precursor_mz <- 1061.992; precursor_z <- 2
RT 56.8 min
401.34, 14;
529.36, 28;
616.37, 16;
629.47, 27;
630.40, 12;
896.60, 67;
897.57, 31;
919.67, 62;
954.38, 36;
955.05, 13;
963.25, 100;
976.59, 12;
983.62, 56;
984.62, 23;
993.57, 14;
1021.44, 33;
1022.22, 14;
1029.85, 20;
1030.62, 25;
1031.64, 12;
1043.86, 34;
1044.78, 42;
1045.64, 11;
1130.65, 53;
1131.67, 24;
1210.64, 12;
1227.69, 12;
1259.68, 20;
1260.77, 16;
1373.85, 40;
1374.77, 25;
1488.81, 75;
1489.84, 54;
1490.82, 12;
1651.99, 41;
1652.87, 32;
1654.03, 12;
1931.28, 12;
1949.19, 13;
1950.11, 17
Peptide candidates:
1. VVSWYDNEM(+31.99)SYTSQLIR, probability 85%
2. something unlisted, probability 15%
Modified residues: dioxidation on M9; Molecular formula: C93H139N23O32S; Calculated mass: 2121.9677 Da; Share of listed intensity explained: 56%; Cleavages seen: 11 of 16; Protein: Glyceraldehyde-3-phosphate dehydrogenase (gapA, Q181T9); Observed mass: 2121.969 Da
Peak labels: 963.25 y15++, 1488.81 y12+, 919.67 y14++, 1489.84 y12+ isotope, 1130.65 y9+, 1651.99 y13+, 1373.85 y11+, 1652.87 y13+ isotope, 529.36 y4+, 1374.77 y11+ isotope, 1131.67 y9+ isotope, 1259.68 y10+, 1950.11 b16+ isotope, 1260.77 y10+ isotope, 616.37 y5+, 993.57 b8+, 401.34 y3+, 1949.19 b16+, 976.59 b8-NH3+

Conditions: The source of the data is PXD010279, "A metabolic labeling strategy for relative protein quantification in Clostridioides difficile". Sample from Clostridioides difficile 630. The sample: strain: 630Δerm; material: cells; extract: cytosolic protein fraction; medium: brain heart infusion (BHI) complex medium; time: late exponential phase; internal standard: 15N-labelled cells grown on 15N-CDCM. The proteins were cleaved with trypsin. Instrument = LTQ Orbitrap Velos; fragmentation = CID. Fragments were measured at unit resolution, so match them within 0.5 m/z.